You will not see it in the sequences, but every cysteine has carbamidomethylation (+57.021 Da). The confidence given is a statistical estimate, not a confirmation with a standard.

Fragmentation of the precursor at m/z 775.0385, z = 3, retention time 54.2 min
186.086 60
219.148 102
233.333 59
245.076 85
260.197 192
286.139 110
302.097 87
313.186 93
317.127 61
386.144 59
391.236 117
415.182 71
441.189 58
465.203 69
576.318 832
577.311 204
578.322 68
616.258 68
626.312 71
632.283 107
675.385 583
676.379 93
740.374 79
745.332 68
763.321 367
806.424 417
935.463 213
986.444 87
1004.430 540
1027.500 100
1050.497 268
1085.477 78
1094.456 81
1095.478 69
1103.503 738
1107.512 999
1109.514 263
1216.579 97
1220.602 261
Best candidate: FVGPACMPSGVLGN[+0.9840]EMVGQMLK, 99%
Monoisotopic mass: 2322.0881 Da
Precursor error: +2.4 ppm
Explained intensity: 80%
Backbone bonds with an ion: 12 of 21
Organism: Nezara viridula
Neutral mass: 2322.094 Da
Stretches of unproven order: F1-C6, P8-G10, G18-Q19, L21-K22
Labelled peaks:
186.086 60 int(GQ)
219.148 102 a2
233.333 59 ?
245.076 85 int(N[+0.9840]E)
260.197 192 y2
286.139 110 int(LGN[+0.9840])
302.097 87 int(GN[+0.9840]E)
313.186 93 ?
317.127 61 int(GQM)
386.144 59 ?
391.236 117 y3
415.182 71 int(LGN[+0.9840]E)
441.189 58 ?
465.203 69 ?
576.318 832 y5
577.311 204 ?
578.322 68 ?
616.258 68 ?
626.312 71 ?
632.283 107 b6
675.385 583 y6
676.379 93 ?
740.374 79 ?
745.332 68 ?
763.321 367 b7
806.424 417 y7
935.463 213 y8
986.444 87 ?
1004.430 540 b10
1027.500 100 ?
1050.497 268 y9
1085.477 78 b11-18
1094.456 81 ?
1095.478 69 ?
1103.503 738 b11
1107.512 999 y10
1109.514 263 ?
1216.579 97 b12
1220.602 261 y11

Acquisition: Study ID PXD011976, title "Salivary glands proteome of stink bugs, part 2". The sample is from Nezara viridula. Sample details: material: salivary glands; sex and stage: mature female; extract: soluble protein extract, trypsin digest. Cleaved with trypsin. Instrument: Q Exactive Plus.